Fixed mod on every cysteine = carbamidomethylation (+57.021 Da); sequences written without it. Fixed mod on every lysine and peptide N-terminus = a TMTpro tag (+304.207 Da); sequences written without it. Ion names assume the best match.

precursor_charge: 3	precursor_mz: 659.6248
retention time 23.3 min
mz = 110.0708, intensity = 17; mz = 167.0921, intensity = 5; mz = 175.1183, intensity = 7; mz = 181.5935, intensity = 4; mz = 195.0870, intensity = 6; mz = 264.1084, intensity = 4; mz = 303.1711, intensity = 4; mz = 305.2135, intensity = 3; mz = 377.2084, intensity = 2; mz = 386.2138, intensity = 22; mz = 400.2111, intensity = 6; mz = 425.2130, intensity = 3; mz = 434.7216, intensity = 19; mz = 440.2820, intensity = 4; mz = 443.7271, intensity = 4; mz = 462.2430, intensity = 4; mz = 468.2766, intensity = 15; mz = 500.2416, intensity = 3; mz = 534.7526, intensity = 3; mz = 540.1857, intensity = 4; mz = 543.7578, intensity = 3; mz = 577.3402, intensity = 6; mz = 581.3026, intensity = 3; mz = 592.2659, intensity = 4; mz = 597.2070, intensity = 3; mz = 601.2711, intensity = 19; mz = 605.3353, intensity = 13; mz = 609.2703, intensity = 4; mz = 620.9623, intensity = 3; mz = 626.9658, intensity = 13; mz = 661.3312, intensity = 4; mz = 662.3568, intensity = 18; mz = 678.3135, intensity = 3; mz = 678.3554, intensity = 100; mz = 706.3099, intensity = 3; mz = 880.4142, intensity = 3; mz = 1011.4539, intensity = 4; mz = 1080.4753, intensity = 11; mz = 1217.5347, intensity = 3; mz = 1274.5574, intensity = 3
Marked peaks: 678.3554 = y6; 434.7216 = b5-H3PO4++; 601.2711 = b8-H3PO4++; 662.3568 = b3; 110.0708 = imm. H; 468.2766 = b1; 626.9658 = prec-H3PO4+++; 605.3353 = b2; 1080.4753 = y10-H3PO4; 175.1183 = y1; 577.3402 = a2; 400.2111 = b4++; 195.0870 = int HG; 167.0921 = int HG-CO; 1011.4539 = y9; 440.2820 = a1; 609.2703 = y11-H3PO4++; 661.3312 = y6-NH3; 303.1711 = b2++; 880.4142 = y8; 1274.5574 = y12-H3PO4; 678.3135 = b10-H3PO4++; 1217.5347 = y11-H3PO4; 425.2130 = y3; 581.3026 = y5; 543.7578 = b7-H3PO4++; 500.2416 = b6-H3PO4++; 706.3099 = y13-H3PO4++; 305.2135 = tag ion
Match: YHGHS[Phospho]MSDPGVSYR, high, 99%
Elemental formula: C76[13C]7H123N22[15N]2O28PS
Intensity explained: 84%
Protein: Pyruvate dehydrogenase E1 component subunit alpha, somatic form, mitochondrial (Pdha1, P35486)
Residues: 289-302
Measured neutral mass: 1975.853 Da
Order taken from the database: S7-D8, G10-V11, S12-Y13

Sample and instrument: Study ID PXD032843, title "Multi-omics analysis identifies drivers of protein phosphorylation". Source organism: Mus musculus. Experimental condition: strain: Collaborative Cross strains (mixed in multiplex); material: heart; treatment: fasted 6 hours; extract: Fe-NTA phosphopeptide enrichment; multiplexed samples: male and female mice of 58 Collaborative Cross strains plus pooled reference. The digest was prepared with trypsin. Fragmentation was carried out by HCD.